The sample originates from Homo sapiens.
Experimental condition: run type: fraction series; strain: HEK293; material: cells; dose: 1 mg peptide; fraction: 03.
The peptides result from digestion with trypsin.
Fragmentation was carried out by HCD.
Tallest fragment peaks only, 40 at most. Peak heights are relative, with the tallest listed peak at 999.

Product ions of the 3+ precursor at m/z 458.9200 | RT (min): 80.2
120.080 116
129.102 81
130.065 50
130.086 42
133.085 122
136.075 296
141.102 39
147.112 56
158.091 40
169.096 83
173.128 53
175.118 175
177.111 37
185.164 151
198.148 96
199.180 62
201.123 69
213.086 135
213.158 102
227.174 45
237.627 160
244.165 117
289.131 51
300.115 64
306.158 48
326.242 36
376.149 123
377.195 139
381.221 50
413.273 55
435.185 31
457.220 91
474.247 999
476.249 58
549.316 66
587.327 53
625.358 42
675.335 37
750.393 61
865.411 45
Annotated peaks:
y1	175.118
y2	306.158
y3	377.195
y4	474.247
y4 2+	237.627
y5	587.327
y6	750.393
y7	865.411
b2	213.158
b3	326.242
b4	413.273
b6	625.358
y1-NH3	158.091
y2-NH3	289.131
y4-NH3	457.220
a2	185.164
internal PA-CO	141.102
internal PA	169.096
internal LS-CO	173.128
internal LL-CO	199.180
internal LS	201.123
internal PD	213.086
internal LL	227.174
internal SPD	300.115
internal PDY	376.149
imm Y	136.075
Proposed peptide: VLLSPDYLPAMR (confidence 0.99)
Modifications: none
Chemical formula: C63H103N15O17S
Precursor mass error: +0.3 ppm
Intensity explained: 77%
Backbone bonds with an ion: 10 of 11
Source protein: E3 ubiquitin-protein ligase HUWE1 (HUWE1, Q7Z6Z7)
Protein's organism: Homo sapiens
Neutral mass: 1373.738 Da
Order taken from the database: V1-L2